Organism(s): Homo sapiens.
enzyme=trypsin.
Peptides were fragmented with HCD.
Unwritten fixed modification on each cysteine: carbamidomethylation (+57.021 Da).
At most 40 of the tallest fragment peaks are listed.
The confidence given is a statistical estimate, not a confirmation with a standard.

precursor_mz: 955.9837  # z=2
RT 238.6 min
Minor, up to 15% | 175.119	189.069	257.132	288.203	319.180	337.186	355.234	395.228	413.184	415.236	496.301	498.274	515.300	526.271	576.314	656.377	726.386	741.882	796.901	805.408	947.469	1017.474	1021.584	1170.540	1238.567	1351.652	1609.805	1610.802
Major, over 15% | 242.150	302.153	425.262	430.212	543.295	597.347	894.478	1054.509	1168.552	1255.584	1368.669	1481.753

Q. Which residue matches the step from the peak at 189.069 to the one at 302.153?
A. Here the gap is 113.084, a match for leucine or isoleucine (L/I) with its residue mass of 113.084.

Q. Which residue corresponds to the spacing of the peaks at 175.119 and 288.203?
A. The interval measures 113.084 and matches leucine or isoleucine (L/I), residue mass 113.084.

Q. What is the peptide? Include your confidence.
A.
- GMLQLLSNCPAETAHLR (confidence 99%)

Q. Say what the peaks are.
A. y11 at 1255.584, y8 at 894.478, y12 at 1368.669, y10 at 1168.552, int. LQ at 242.150, y9 at 1054.509, y13 at 1481.753, b3 at 302.153, b5 at 543.295, y5 at 597.347, b4 at 430.212, y3 at 425.262, b2 at 189.069, y1 at 175.119, b5-NH3 at 526.271, y2 at 288.203, b6 at 656.377, int. LQL at 355.234, y6 at 726.386, b4-NH3 at 413.184, precursor-NH3^2 at 947.469, y4 at 496.301, a5 at 515.300, y11-NH3 at 1238.567, y14-NH3^2 at 796.901, y12-NH3 at 1351.652, y14^2 at 805.408, y14 isotope at 1610.802, y14 at 1609.805

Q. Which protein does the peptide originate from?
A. Transformation/transcription domain-associated protein (TRRAP, Q9Y4A5), residues 312 to 328.